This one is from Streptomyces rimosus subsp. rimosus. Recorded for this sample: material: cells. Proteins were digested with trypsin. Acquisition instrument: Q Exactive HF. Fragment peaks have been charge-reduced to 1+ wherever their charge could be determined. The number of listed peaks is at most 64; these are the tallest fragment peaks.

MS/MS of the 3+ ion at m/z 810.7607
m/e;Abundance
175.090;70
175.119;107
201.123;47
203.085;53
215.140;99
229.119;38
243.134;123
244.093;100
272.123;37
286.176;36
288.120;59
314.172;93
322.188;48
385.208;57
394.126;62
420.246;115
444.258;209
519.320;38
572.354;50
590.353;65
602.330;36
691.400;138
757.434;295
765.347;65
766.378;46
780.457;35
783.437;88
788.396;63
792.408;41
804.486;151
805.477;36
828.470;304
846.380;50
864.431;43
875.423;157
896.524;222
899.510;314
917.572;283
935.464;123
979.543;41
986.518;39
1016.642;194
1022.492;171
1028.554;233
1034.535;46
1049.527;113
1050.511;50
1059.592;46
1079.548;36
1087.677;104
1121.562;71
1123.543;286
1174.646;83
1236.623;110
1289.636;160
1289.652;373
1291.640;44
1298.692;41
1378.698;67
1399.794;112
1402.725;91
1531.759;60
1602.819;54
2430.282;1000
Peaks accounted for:
- y1, 175.119
- internal EAA, 272.123
- internal LEA, 314.172
- internal LEAA, 385.208
- internal YDD, 394.126
- y4, 444.258
- y5, 572.354
- y7, 757.434
- b7, 783.437
- y8, 828.470
- b8, 896.524
- y9, 899.510
- y10, 1028.554
- b9, 1059.592
- b11, 1289.636
- b12, 1402.725
- b13, 1531.759
- b14, 1602.819
- p, 2430.282
ID: RPLELSSLYDDLEAAGQKPATR (99%)
Formula: C105H172N30O36 | Precursor mass error: +2.1 ppm | Protein match: HTH-type transcriptional repressor YvoA (yvoA1, A0ABY3YVQ9) | Location: 97-118 | Organism: Streptomyces rimosus